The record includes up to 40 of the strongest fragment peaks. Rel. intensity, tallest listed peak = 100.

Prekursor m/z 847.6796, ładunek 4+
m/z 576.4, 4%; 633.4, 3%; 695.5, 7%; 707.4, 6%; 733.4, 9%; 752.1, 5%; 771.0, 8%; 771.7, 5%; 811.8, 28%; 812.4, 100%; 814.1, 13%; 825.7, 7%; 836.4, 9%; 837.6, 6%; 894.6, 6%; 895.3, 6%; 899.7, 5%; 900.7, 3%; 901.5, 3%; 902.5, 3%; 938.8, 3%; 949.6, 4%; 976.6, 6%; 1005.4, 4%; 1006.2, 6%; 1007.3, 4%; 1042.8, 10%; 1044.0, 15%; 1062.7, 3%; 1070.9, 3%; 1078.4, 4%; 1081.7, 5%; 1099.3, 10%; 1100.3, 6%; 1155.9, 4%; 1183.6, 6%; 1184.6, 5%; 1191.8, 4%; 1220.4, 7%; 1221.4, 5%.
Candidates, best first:
1) (+57.02)-IVKPNGEKPDEFESGISQALLELEMNSDLK [uncertain]
2) IVKPNGE(+57.02)KPDEFESGISQALLELEMNSDLK [outside chance]
3) IVKPNGEKPD(+57.02)EFESGISQALLELEMNSDLK [outside chance]
4) IVKPNGEKPDE(+57.02)FESGISQALLELEMNSDLK [outside chance]
Too few site-determining ions to place the modification firmly.
Assigned peaks for the leading candidate: 576.4 (y5); 707.4 (y6 +M); 836.4 (y7 +E); 949.6 (y8 +L); 1078.4 (y9 +E); 1062.7 (y19(2+)); 899.7 (b16(2+)); 1042.8 (b19(2+) +SQA); 1099.3 (b20(2+) +L); 733.4 (b20(3+)); 814.1 (b22(3+) +LE); 1044.0 (b28(3+)); 771.0 (b13(2+) or b21(3+)); 837.6 (y7 M+1)

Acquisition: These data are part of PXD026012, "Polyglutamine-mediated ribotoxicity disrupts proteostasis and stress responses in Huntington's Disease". Species listed for the study: Homo sapiens and Mus musculus. The sample: method: CID, ion trap MS/MS peak list (MaxQuant). The proteins underwent trypsin digestion. Fragment masses are of low resolution, good to about 0.5 m/z.